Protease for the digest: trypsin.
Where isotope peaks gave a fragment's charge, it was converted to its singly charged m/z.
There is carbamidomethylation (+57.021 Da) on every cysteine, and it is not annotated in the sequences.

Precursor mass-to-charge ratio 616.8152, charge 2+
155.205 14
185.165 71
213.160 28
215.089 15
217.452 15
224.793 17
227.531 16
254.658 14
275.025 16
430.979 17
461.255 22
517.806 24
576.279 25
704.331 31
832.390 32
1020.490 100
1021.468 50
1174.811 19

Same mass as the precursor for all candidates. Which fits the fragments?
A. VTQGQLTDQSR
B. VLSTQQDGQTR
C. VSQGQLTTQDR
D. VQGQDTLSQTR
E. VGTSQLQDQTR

The answer is B. Ion matches (b and y): 0 for A, 6 for B, 0 for C, 0 for D and 0 for E.

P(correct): 99%
Explained peaks: 185.17 a2 | 213.16 b2 | 461.26 y4 | 576.28 y5 | 704.33 y6 | 832.39 y7 | 1020.49 y9